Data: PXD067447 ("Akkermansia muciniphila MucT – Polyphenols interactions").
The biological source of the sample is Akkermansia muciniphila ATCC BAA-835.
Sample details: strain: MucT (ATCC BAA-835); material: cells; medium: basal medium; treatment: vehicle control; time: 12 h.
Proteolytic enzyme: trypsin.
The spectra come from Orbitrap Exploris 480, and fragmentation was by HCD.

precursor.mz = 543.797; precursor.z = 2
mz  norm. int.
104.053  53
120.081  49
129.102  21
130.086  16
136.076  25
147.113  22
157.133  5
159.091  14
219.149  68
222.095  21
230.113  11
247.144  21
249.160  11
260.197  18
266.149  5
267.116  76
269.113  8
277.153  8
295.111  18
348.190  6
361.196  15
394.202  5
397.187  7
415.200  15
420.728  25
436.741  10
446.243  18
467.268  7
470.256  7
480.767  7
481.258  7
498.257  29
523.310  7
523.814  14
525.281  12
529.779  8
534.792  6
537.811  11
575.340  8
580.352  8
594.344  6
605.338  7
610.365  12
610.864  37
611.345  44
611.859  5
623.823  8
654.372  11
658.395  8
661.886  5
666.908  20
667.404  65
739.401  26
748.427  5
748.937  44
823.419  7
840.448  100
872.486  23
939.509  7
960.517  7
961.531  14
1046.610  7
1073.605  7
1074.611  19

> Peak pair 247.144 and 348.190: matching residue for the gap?
Here the gap is 101.046, a match for threonine (T) with its residue mass of 101.048.

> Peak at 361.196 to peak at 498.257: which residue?
Gap 137.061: histidine (H), residue mass 137.059.

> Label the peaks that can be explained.
F immonium at 120.081; W immonium at 159.091; a2 at 219.149; b2 at 247.144; b3 at 348.190; y2 at 361.196; y6 2+ at 420.728; y7 2+ at 470.256; y3 at 498.257; prec-H2O 2+ at 534.792; y4 at 611.345; y5 at 739.401; y6-NH3 at 823.419; y6 at 840.448; y7 at 939.509

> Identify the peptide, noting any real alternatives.
FVTQLHRW
How sure: 99%

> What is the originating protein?
L-aspartate oxidase (Amuc_1079, B2UR20), residues 527 to 534.